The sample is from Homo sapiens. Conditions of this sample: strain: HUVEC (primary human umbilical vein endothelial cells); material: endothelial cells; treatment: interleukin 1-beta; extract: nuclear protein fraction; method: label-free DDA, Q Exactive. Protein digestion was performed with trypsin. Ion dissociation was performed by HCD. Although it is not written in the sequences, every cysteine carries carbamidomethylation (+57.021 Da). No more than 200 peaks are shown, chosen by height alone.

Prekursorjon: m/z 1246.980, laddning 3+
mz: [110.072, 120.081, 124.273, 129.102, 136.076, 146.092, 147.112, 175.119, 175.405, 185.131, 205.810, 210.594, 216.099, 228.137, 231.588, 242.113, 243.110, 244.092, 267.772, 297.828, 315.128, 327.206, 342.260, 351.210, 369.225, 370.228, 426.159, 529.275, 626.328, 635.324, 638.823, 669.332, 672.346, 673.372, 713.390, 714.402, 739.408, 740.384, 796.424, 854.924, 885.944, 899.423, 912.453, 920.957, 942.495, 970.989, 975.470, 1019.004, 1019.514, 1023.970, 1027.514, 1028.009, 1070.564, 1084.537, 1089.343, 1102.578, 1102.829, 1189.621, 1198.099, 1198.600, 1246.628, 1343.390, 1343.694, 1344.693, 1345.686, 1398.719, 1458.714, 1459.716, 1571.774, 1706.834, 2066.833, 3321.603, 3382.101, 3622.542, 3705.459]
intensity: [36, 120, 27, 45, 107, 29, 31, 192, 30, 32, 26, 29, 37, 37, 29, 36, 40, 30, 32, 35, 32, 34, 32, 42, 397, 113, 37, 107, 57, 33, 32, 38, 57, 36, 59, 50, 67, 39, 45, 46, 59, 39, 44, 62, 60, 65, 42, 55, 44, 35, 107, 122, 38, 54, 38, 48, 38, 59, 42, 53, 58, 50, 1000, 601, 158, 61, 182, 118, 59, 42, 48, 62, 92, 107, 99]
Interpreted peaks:
y1 +R 175.119
y3 +PP 369.225
y5 +QE 626.328
y6 +L 739.408
y9 +SYL 1102.578
y10 +S 1189.621
y12 +PG 1343.694
y12++ 672.346
y13 +D 1458.714
y14 +L 1571.774
b4 529.275
b6 +AI 713.390
b8 +TQ 942.495
b9 +Q 1070.564
b12 +NTI 1398.719
b16++ 920.957
b18++ +VN 1027.514
b21++ +LLD 1198.099
b7-H2O 796.424
b16-NH3++ 912.453
b18-NH3++ 1019.004
int(NT) 216.099
int(PGS) 242.113
int(QN) 243.110
int(NE) 244.092
int(NEA) 315.128
Y immonium 136.076
y3 isotope 370.228
b18-NH3++ isotope 1019.514
b18++ isotope 1028.009
b21++ isotope 1198.600
y12 isotope 1344.693
y12 2nd isotope 1345.686
y13 isotope 1459.716
Peptide matches:
1. KREDAITQQNTIQNEAVNLLDPGSSYLLQEPPR isolated at M+1 - 0.90
Mods: none | Chemical formula: C160H261N47O56 | Monoisotopic mass: 3736.9020 Da | Bonds covered: 16 of 32 | From protein: PRKC apoptosis WT1 regulator protein (PAWR, Q96IZ0) | Residues: 188-220 | Measured neutral mass: 3737.918 Da (M+1 peak) | Order not shown by the fragments: K1-D4, A5-I6, T7-Q8, N10-I12, Q13-A16, V17-N18, P22-G23, S25-L27, Q29-E30